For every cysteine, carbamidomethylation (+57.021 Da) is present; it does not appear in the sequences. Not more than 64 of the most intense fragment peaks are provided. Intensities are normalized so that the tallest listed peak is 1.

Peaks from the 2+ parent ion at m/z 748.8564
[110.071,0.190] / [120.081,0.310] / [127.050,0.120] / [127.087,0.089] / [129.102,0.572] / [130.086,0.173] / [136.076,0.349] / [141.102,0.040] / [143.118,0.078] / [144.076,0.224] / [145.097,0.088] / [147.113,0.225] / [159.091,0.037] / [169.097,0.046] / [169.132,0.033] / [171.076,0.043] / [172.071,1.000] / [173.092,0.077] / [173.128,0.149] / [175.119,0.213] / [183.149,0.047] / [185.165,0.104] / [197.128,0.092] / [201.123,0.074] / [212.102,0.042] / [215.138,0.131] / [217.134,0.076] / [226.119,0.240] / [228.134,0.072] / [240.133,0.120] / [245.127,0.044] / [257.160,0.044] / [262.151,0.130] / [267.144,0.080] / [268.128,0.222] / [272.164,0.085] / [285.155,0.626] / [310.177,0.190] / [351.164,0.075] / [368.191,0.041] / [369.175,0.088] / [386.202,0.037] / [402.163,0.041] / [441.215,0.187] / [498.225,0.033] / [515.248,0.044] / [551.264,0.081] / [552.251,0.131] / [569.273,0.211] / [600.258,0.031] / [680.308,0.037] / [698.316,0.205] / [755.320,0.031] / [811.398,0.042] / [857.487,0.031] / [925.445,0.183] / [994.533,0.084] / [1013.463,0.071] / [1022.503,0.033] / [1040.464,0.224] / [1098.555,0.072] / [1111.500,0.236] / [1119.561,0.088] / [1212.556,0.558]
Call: NGITADNLEQMYK
Assignment confidence: 0.99
Modifications: none
Bond coverage: 11 of 12
Protein: Large ribosomal subunit protein uL18 (DPMN_151457, A0A9D4J6Z2)
Protein positions: 229-241
Taxon: Dreissena polymorpha
Measured neutral mass: 1495.698 Da
Order not fixed by the main ion series: N1-G2
Peaks accounted for:
y1 +K: 147.113
y2 +Y: 310.177
y3 +M: 441.215
y4 +Q: 569.273
y5 +E: 698.316
y6 +L: 811.398
y7 +N: 925.445
y8 +D: 1040.464
y9 +A: 1111.500
y10 +T: 1212.556
b2 +NG: 172.071
b3 +I: 285.155
b4 +T: 386.202
y1-H2O: 129.102
y1-NH3: 130.086
y4-H2O: 551.264
y4-NH3: 552.251
y5-H2O: 680.308
b3-H2O: 267.144
b3-NH3: 268.128
b4-H2O: 368.191
b4-NH3: 369.175
a2: 144.076
a3: 257.160
int. TA-CO: 145.097
int. TA: 173.092
int. IT-H2O: 197.128
int. IT: 215.138
int. NL: 228.134
int. TADN: 402.163
imm. Y: 136.076

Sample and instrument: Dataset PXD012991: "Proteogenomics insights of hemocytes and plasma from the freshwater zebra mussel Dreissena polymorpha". Material from Dreissena polymorpha was analysed. Protease: trypsin. The mass spectrometer used for acquisition was Q Exactive.